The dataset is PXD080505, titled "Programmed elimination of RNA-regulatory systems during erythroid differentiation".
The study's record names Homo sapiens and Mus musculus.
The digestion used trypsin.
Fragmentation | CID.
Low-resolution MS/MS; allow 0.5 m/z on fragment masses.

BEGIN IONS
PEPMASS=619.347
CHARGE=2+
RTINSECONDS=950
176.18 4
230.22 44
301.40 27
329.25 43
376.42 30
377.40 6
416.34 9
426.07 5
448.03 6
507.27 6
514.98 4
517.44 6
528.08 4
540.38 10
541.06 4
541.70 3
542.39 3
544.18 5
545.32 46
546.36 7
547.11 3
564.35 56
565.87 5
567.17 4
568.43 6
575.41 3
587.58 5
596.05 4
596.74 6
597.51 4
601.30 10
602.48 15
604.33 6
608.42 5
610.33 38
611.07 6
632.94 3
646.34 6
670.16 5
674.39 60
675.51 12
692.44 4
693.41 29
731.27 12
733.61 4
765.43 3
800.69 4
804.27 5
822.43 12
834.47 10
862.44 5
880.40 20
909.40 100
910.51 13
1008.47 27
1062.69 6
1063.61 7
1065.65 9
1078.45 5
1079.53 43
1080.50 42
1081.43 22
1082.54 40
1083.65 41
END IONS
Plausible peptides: {"[+229.1629]-VSEEGMK[+229.1629]": 0.99}
Modifications: a TMT 6/10/11-plex tag on the N-terminus and a TMT 6/10/11-plex tag on K7
Monoisotopic mass: 1236.6790 Da
Intensity explained: 50%
Bond coverage: 6 of 6
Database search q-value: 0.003
Order not fixed by the main ion series: none
Assigned peaks: 909.40 y6 | 674.39 b4 | 564.35 y3 | 545.32 b3 | 329.25 b1 | 610.33 parent-H2O++ | 376.42 y1 | 693.41 y4 | 910.51 y6 M+1 | 675.51 b4 M+1 | 822.43 y5 | 731.27 b5 | 834.47 a6 | 416.34 b2 | 377.40 y1 M+1 | 517.44 a3 | 507.27 y2 | 646.34 a4 | 862.44 b6